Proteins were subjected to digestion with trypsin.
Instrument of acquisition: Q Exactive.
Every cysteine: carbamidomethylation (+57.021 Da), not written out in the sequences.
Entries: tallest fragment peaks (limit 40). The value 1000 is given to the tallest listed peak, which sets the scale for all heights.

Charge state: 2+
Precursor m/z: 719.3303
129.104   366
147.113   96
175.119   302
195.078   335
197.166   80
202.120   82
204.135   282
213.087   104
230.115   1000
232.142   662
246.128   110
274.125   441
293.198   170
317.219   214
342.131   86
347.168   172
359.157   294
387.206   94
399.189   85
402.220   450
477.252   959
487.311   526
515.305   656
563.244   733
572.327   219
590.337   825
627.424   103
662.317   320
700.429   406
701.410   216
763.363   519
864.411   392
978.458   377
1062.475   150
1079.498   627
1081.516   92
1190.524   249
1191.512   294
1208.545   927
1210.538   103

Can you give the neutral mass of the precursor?
1436.646 Da; that is (m/z − 1.00728) times 2.

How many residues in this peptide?
It has 13 residues.

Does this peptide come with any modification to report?
Negative.

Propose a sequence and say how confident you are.
TQETNTTVSEDGR
Assignment confidence: high, 99%
Other possibilities: none

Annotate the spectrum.
175.12 y1, 202.12 a2, 213.09 b2-17, 230.12 b2, 232.14 y2, 342.13 b3-17, 347.17 y3, 359.16 b3, 563.24 y5, 662.32 y6, 763.36 y7, 864.41 y8, 978.46 y9, 1062.48 y10-17, 1079.50 y10, 1190.52 y11-18, 1191.51 y11-17, 1208.55 y11

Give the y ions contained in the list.
y1, y2, y3, y5, y6, y7, y8, y9, y10 and y11.